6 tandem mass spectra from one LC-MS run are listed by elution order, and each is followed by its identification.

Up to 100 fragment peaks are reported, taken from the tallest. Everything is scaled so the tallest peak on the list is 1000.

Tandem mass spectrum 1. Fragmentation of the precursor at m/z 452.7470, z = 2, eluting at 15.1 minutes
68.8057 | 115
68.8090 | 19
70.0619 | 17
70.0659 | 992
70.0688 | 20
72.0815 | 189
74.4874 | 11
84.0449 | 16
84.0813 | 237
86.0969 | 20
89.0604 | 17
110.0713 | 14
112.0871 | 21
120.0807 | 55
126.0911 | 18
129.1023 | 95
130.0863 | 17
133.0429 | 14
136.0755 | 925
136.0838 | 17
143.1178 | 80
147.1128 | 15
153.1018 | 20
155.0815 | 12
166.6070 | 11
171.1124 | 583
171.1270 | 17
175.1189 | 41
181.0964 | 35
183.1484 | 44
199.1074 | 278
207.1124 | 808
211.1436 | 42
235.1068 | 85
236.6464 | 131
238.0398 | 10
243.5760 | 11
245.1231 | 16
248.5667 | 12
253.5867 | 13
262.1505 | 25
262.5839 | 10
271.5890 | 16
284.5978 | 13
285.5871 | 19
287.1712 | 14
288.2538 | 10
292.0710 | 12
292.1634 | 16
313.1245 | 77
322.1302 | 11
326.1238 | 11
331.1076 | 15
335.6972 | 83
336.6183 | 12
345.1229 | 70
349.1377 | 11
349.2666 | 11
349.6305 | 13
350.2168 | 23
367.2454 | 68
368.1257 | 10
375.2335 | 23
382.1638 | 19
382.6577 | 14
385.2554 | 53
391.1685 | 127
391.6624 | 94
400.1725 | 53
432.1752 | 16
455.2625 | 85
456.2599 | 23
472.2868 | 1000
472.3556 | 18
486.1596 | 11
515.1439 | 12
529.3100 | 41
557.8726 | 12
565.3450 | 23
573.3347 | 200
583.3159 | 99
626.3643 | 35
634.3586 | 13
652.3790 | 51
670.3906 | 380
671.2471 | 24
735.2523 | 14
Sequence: AYPTPLRS
Estimated confidence: almost certain
Peak assignments:
262.1505: y2
375.2335: y3
472.2868: y4
236.6464: y4++
573.3347: y5
287.1712: y5++
670.3906: y6
335.6972: y6++
235.1068: b2
245.1231: y2-NH3
455.2625: y4-NH3
652.3790: y6-H2O
207.1124: a2
171.1124: int. PT-CO
181.0964: int. PT-H2O
183.1484: int. PL-CO
199.1074: int. PT
211.1436: int. PL
367.2454: int. PLR
565.3450: int. PTPLR
70.0659: immonium P
86.0969: immonium L/I
112.0871: immonium R-NH3
136.0755: immonium Y

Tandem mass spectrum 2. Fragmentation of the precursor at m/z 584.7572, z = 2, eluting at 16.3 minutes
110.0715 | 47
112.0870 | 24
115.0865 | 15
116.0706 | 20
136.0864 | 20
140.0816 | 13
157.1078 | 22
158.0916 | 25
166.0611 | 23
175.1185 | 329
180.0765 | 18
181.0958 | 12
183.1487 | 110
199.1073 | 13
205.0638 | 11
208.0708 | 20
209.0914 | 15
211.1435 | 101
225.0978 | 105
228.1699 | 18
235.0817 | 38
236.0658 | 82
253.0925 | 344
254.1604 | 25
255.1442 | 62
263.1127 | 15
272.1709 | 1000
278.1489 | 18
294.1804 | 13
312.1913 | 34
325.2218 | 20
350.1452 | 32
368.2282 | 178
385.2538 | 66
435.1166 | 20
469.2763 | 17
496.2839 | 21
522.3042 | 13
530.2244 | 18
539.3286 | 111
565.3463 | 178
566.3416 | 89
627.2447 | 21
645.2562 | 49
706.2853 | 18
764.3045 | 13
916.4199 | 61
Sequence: DHPLTCDDPR
Estimated confidence: almost certain
Peak assignments:
175.1185: y1
272.1709: y2
706.2853: y6
916.4199: y8
253.0925: b2
350.1452: b3
157.1078: y1-H2O
158.0916: y1-NH3
254.1604: y2-H2O
255.1442: y2-NH3
235.0817: b2-H2O
764.3045: b7-H2O
225.0978: a2
183.1487: int. PL-CO
205.0638: int. TC
211.1435: int. PL
294.1804: int. PLT-H2O
312.1913: int. PLT
435.1166: int. TCDD
530.2244: int. PLTCD
645.2562: int. PLTCDD
110.0715: immonium H
112.0870: immonium R-NH3

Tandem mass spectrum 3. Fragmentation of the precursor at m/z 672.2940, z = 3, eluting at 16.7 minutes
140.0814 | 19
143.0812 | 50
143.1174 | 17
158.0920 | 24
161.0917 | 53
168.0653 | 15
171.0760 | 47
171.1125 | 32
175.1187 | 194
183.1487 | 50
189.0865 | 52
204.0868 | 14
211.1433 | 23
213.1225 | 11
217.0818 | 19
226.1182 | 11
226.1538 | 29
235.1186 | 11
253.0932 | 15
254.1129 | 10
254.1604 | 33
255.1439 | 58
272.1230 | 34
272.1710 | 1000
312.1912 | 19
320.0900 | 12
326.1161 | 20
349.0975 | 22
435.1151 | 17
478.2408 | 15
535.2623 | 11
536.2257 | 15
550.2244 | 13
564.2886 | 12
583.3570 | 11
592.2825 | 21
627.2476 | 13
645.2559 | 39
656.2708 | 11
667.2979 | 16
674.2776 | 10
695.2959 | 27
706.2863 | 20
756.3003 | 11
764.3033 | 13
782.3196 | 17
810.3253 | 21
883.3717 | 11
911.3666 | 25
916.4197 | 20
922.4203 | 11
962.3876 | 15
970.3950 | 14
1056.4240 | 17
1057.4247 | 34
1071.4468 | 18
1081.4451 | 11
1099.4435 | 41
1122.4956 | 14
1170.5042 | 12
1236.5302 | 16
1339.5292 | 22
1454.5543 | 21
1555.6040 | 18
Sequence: STTDCGGPKDHPLTCDDPR
Estimated confidence: highly likely
Peak assignments:
175.1187: y1
272.1710: y2
706.2863: y6
916.4197: y8
189.0865: b2
962.3876: b10
1099.4435: b11
550.2244: b11++
158.0920: y1-NH3
254.1604: y2-H2O
255.1439: y2-NH3
171.0760: b2-H2O
272.1230: b3-H2O
161.0917: a2
1071.4468: a11
183.1487: int. PL-CO
211.1433: int. PL
217.0818: int. TD
226.1538: int. PK
235.1186: int. HP
253.0932: int. DH
312.1912: int. PLT
320.0900: int. TDC
435.1151: int. TCDD
478.2408: int. PKDH
645.2559: int. PLTCDD

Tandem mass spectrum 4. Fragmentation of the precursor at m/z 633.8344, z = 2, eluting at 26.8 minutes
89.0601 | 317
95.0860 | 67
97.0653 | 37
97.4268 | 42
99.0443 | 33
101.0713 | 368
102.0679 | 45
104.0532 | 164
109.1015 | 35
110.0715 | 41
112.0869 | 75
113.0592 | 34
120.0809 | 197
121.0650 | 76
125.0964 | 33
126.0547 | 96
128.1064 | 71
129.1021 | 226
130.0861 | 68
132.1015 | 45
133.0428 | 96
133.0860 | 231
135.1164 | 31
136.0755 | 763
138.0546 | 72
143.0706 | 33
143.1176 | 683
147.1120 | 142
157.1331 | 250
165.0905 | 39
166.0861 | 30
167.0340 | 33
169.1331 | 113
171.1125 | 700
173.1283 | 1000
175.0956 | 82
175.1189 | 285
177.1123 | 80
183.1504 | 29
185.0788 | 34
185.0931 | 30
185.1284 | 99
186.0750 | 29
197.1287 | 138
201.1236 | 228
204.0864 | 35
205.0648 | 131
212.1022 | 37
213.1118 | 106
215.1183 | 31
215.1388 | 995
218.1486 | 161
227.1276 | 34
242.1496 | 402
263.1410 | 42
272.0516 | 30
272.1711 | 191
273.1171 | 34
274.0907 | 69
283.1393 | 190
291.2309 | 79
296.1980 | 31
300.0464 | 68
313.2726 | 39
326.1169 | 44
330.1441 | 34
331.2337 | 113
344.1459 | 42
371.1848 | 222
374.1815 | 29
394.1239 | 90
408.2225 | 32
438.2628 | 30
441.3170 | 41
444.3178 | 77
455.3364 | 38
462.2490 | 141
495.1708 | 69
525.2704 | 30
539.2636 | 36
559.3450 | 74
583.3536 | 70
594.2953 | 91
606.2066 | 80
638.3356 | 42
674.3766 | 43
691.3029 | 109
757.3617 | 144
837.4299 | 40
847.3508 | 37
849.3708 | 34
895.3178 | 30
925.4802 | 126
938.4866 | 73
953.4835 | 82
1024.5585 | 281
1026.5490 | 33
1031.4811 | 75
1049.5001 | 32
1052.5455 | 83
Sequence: SLQTYDDLLAK
Estimated confidence: almost certain
Peak assignments:
147.1120: y1
218.1486: y2
331.2337: y3
444.3178: y4
559.3450: y5
674.3766: y6
837.4299: y7
938.4866: y8
201.1236: b2
1049.5001: b9
129.1021: y1-H2O
130.0861: y1-NH3
525.2704: y9-NH3++
691.3029: b6-NH3
173.1283: a2
344.1459: int. DDL
394.1239: int. YDD
495.1708: int. TYDD
101.0713: immonium Q
136.0755: immonium Y

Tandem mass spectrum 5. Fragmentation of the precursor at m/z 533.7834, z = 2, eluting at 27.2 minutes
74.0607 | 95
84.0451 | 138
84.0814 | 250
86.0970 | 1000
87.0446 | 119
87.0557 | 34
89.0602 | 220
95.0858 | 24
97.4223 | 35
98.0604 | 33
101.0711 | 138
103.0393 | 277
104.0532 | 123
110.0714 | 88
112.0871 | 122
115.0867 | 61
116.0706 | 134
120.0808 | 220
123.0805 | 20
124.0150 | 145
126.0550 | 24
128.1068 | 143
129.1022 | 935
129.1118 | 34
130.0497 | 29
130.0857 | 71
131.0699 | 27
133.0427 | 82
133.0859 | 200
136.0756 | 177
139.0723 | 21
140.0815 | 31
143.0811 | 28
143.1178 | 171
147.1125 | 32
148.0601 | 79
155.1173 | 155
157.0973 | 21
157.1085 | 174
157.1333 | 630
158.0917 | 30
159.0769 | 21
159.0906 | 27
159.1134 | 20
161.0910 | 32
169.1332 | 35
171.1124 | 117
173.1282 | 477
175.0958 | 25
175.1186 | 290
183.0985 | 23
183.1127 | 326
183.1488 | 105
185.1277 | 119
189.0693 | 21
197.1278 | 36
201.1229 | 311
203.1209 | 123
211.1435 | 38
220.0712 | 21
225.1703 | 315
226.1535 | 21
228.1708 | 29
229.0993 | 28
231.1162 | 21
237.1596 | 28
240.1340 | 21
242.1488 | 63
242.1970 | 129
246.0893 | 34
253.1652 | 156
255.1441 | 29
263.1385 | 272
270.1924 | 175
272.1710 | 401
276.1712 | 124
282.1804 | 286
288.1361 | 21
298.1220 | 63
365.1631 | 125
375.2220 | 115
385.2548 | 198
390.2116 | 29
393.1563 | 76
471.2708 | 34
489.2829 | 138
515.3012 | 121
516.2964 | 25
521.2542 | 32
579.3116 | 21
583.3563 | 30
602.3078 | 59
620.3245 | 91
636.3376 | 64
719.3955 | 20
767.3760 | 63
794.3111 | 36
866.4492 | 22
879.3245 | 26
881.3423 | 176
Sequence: VTVMGGFKVE
Estimated confidence: highly likely
Peak assignments:
148.0601: y1
375.2220: y3
579.3116: y5
636.3376: y6
767.3760: y7
866.4492: y8
201.1229: b2
130.0497: y1-H2O
183.1127: b2-H2O
282.1804: b3-H2O
173.1282: a2
74.0607: immonium T
84.0451: immonium E-H2O
84.0814: immonium K-NH3
104.0532: immonium M
120.0808: immonium F

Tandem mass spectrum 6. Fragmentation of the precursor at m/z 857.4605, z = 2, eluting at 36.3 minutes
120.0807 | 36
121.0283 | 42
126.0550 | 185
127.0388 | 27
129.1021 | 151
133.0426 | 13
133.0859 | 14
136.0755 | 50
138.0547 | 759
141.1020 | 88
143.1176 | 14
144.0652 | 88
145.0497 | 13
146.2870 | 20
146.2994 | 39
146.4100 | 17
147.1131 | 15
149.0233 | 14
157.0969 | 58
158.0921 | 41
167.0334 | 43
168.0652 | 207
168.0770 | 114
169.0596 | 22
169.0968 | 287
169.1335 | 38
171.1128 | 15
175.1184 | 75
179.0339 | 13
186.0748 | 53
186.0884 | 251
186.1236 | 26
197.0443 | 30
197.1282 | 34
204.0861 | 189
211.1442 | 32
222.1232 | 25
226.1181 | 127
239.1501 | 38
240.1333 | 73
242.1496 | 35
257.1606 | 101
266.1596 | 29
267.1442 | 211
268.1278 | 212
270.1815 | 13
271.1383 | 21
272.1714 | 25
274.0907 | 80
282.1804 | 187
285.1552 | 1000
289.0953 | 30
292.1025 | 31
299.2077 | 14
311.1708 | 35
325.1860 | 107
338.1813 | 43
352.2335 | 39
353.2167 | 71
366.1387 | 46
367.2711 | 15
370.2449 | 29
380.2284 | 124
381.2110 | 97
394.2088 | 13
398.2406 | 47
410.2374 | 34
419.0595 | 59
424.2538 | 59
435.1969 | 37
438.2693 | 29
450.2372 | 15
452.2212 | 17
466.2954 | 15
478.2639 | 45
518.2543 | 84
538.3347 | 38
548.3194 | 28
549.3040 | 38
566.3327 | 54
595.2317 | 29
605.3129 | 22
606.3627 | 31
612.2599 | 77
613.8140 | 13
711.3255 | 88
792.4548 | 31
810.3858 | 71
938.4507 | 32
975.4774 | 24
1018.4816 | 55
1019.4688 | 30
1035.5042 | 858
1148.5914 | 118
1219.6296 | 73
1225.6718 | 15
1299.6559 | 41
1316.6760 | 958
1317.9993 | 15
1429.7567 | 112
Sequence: QGVLPALPQVVC(+57.02)NYR
Estimated confidence: almost certain
Peak assignments:
175.1184: y1
338.1813: y2
452.2212: y3
612.2599: y4
711.3255: y5
810.3858: y6
938.4507: y7
1035.5042: y8
518.2543: y8++
1148.5914: y9
1219.6296: y10
1316.6760: y11
1429.7567: y12
186.0884: b2
285.1552: b3
398.2406: b4
566.3327: b6
435.1969: y3-NH3
595.2317: y4-NH3
1018.4816: y8-NH3
1299.6559: y11-NH3
168.0770: b2-H2O
169.0596: b2-NH3
267.1442: b3-H2O
268.1278: b3-NH3
380.2284: b4-H2O
381.2110: b4-NH3
478.2639: b5-NH3
548.3194: b6-H2O
549.3040: b6-NH3
158.0921: a2
257.1606: a3
370.2449: a4
538.3347: a6
129.1021: int. GV-CO
141.1020: int. PA-CO
157.0969: int. GV
169.0968: int. PA
211.1442: int. LP
226.1181: int. PQ
270.1815: int. GVL
282.1804: int. LPA
325.1860: int. PQV
410.2374: int. ALPQ
424.2538: int. PQVV
438.2693: int. LPQV
606.3627: int. PALPQV
133.0426: immonium C(cam)
136.0755: immonium Y

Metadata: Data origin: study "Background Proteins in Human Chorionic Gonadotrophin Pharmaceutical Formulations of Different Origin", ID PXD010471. The analysed material came from Homo sapiens. The protease used was trypsin. Acquisition: HCD on Q Exactive.